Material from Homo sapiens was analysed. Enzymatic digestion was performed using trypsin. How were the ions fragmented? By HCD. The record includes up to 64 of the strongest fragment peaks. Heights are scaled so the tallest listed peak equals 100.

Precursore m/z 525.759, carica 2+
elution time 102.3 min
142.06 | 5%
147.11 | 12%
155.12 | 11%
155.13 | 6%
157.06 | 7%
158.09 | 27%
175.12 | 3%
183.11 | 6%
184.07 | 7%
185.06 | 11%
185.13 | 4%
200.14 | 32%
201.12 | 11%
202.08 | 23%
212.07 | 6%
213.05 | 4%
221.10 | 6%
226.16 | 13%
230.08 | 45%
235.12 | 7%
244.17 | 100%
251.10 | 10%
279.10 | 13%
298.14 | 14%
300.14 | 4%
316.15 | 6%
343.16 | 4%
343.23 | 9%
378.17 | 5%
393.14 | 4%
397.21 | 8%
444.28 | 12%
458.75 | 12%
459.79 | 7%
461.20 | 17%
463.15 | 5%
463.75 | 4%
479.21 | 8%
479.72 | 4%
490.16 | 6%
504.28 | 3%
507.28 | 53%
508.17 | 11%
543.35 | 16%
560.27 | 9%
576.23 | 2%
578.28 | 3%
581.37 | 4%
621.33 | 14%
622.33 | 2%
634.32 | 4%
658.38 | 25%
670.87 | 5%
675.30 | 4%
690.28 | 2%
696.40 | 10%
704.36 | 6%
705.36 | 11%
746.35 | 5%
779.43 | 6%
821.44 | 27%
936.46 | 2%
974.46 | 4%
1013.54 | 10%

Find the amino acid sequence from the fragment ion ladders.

A precursor at m/z 525.759 with charge 2+ means a neutral mass of 1049.503 Da.

y ions read from the C-terminal end; the starting point is water plus a proton (19.018):
y1 147.11: +128.09 = K
y2 244.17: +97.06 = P
y3 343.23: +99.06 = V
y4 444.28: +101.05 = T
y5 543.35: +99.07 = V
y6 658.38: +115.03 = D
y7 821.44: +163.06 = Y
Going from the last y ion to the whole peptide (MH+): 229.07 = tentatively D + N, order unknown

b ladder (N-terminus first), start = proton (1.007):
b2 230.08: +229.07 = tentatively D + N, order unknown
b3 393.14: +163.06 = Y
b4 508.17: +115.03 = D

Putting the steps together: <gap 229.07>YDVTVPK. This is not a full sequence.

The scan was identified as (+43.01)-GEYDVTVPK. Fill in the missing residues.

229.07 Da is (+43.01)-GE, whose residues add up to 229.070.
Total: 1049.503 Da calculated, 1049.503 Da from the precursor.

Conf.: 99%
Fragment ions:
* 147.11 = y1+
* 183.11 = int. VT-H2O
* 201.12 = int. VT
* 202.08 = a2+
* 212.07 = b2-H2O+
* 226.16 = y2-H2O+
* 230.08 = b2+
* 244.17 = y2+
* 251.10 = int. YD-CO
* 279.10 = int. YD
* 298.14 = int. DVT-H2O
* 316.15 = int. DVT
* 343.23 = y3+
* 378.17 = int. YDV
* 393.14 = b3+
* 444.28 = y4+
* 479.21 = int. YDVT
* 490.16 = b4-H2O+
* 508.17 = b4+
* 543.35 = y5+
* 658.38 = y6+
* 690.28 = b6-H2O+
* 821.44 = y7+